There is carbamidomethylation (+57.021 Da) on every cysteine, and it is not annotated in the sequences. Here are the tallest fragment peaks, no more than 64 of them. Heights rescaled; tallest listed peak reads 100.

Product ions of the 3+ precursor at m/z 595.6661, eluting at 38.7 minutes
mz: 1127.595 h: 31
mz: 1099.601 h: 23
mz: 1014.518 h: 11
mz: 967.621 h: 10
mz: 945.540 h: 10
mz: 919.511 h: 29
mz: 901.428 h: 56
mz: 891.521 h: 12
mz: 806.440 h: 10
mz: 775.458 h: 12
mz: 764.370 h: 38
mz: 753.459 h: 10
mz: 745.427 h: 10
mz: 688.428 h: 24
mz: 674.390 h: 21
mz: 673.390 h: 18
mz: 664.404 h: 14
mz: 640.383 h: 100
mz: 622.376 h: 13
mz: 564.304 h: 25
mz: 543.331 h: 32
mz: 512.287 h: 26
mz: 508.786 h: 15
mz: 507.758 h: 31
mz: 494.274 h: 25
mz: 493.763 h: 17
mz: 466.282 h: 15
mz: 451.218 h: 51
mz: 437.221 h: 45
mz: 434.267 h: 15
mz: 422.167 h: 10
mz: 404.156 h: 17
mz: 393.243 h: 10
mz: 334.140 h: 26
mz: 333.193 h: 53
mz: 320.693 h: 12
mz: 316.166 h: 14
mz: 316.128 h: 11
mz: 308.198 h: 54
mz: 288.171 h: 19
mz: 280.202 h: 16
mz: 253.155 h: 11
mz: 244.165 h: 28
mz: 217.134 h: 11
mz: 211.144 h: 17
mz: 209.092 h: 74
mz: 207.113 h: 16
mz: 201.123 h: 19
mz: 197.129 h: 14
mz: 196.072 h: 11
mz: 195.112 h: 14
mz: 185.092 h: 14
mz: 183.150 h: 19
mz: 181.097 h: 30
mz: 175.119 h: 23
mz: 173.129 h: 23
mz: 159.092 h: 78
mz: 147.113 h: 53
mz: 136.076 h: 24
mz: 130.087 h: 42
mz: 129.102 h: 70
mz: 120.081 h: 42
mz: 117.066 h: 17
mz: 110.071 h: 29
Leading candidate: EPGSSPARHLLPPLWK (90%)
Mods: none
Calculated mass: 1783.9733 Da
Error: +1.8 ppm
Explained intensity: 59%
Measured neutral mass: 1783.976 Da
Stretches of unproven order: E1-S5, P6-L11, P13-L14
Explained peaks:
mz: 1127.595 h: 31 annotation: b11-H2O
mz: 1099.601 h: 23 annotation: ?
mz: 1014.518 h: 11 annotation: b10-H2O
mz: 967.621 h: 10 annotation: ?
mz: 945.540 h: 10 annotation: ?
mz: 919.511 h: 29 annotation: ?
mz: 901.428 h: 56 annotation: b9-H2O
mz: 891.521 h: 12 annotation: ?
mz: 806.440 h: 10 annotation: ?
mz: 775.458 h: 12 annotation: ?
mz: 764.370 h: 38 annotation: b8-H2O
mz: 753.459 h: 10 annotation: ?
mz: 745.427 h: 10 annotation: ?
mz: 688.428 h: 24 annotation: internal PARHLL
mz: 674.390 h: 21 annotation: ?
mz: 673.390 h: 18 annotation: ?
mz: 664.404 h: 14 annotation: y11^2+
mz: 640.383 h: 100 annotation: y5
mz: 622.376 h: 13 annotation: ?
mz: 564.304 h: 25 annotation: b11-H2O^2+
mz: 543.331 h: 32 annotation: y4
mz: 512.287 h: 26 annotation: ?
mz: 508.786 h: 15 annotation: ?
mz: 507.758 h: 31 annotation: b10-H2O^2+
mz: 494.274 h: 25 annotation: internal PPLW
mz: 493.763 h: 17 annotation: ?
mz: 466.282 h: 15 annotation: ?
mz: 451.218 h: 51 annotation: b9-H2O^2+
mz: 437.221 h: 45 annotation: ?
mz: 434.267 h: 15 annotation: ?
mz: 422.167 h: 10 annotation: ?
mz: 404.156 h: 17 annotation: ?
mz: 393.243 h: 10 annotation: ?
mz: 334.140 h: 26 annotation: ?
mz: 333.193 h: 53 annotation: y2
mz: 320.693 h: 12 annotation: y5^2+
mz: 316.166 h: 14 annotation: y2-NH3
mz: 316.128 h: 11 annotation: ?
mz: 308.198 h: 54 annotation: internal LPP
mz: 288.171 h: 19 annotation: ?
mz: 280.202 h: 16 annotation: ?
mz: 253.155 h: 11 annotation: ?
mz: 244.165 h: 28 annotation: ?
mz: 217.134 h: 11 annotation: ?
mz: 211.144 h: 17 annotation: internal LP
mz: 209.092 h: 74 annotation: b2-H2O
mz: 207.113 h: 16 annotation: ?
mz: 201.123 h: 19 annotation: ?
mz: 197.129 h: 14 annotation: ?
mz: 196.072 h: 11 annotation: ?
mz: 195.112 h: 14 annotation: internal PP
mz: 185.092 h: 14 annotation: internal SP
mz: 183.150 h: 19 annotation: internal LP-CO
mz: 181.097 h: 30 annotation: ?
mz: 175.119 h: 23 annotation: ?
mz: 173.129 h: 23 annotation: ?
mz: 159.092 h: 78 annotation: Imm-W
mz: 147.113 h: 53 annotation: y1
mz: 136.076 h: 24 annotation: ?
mz: 130.087 h: 42 annotation: y1-NH3
mz: 129.102 h: 70 annotation: y1-H2O
mz: 120.081 h: 42 annotation: ?
mz: 117.066 h: 17 annotation: ?
mz: 110.071 h: 29 annotation: Imm-H

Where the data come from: Recorded for this sample: run type: standard. The spectra were recorded with HCD fragmentation. Origin: chemical peptide synthesis.